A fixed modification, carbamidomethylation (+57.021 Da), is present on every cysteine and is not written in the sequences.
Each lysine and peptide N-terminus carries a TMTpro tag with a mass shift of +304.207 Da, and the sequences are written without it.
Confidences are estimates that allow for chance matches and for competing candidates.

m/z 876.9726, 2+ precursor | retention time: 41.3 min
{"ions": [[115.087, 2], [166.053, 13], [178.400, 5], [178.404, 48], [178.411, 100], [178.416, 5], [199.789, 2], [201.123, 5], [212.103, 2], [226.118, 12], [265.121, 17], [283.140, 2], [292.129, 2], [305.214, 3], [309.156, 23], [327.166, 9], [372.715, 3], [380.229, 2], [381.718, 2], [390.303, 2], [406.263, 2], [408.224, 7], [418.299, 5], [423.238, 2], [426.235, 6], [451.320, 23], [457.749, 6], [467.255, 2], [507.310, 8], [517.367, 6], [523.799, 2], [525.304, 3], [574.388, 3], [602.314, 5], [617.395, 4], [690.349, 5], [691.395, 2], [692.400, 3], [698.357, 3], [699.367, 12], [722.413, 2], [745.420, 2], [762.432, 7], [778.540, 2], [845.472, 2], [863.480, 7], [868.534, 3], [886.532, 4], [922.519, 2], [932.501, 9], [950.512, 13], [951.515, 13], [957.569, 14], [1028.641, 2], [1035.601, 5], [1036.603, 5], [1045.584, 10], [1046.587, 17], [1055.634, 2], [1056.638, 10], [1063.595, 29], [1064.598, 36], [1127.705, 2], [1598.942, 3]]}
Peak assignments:
* 166.053 = y1 +M(ox)
* 265.121 = y2 +V
* 690.349 = y6
* 406.263 = b1 +T
* 507.310 = b2 +T
* 691.395 = b4 +PS
* 762.432 = b5 +A
* 863.480 = b6 +T
* 950.512 = b7 +S
* 1063.595 = b8 +L
* 201.123 = y2-CH4SO
* 845.472 = b6-H2O
* 932.501 = b7-H2O
* 1045.584 = b8-H2O
* 922.519 = a7
* 1035.601 = a8
* 309.156 = int PQT-H2O
* 327.166 = int PQT
* 426.235 = int SLPQ
* 525.304 = int PQTVV
* 305.214 = cleaved tag
* 951.515 = b7 M+1
* 1036.603 = a8 M+1
* 1064.598 = b8 M+1
Potential peptides:
  TTPSATSLPQTVVM(ox) - 0.99
Mods: oxidation on M14
Precursor error: +0.4 ppm
Intensity explained: 41%
Backbone bonds with an ion: 9 of 13
Order not shown by the fragments: P3-S4, P9-V12

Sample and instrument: Source organism: Homo sapiens. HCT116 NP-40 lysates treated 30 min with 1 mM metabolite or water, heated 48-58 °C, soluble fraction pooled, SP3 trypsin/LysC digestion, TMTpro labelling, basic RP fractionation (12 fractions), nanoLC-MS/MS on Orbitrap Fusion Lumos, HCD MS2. Sample details: strain: HCT116; material: cell lysate; extract: soluble fraction after 48-58 °C heat gradient; multiplexed treatments: water control, O-acetyl-ADP-ribose, ADP-ribose, nicotinamide, NAD, AMP (1 mM each). Digestion: trypsin. Note that the data were acquired on Orbitrap Fusion Lumos with HCD fragmentation.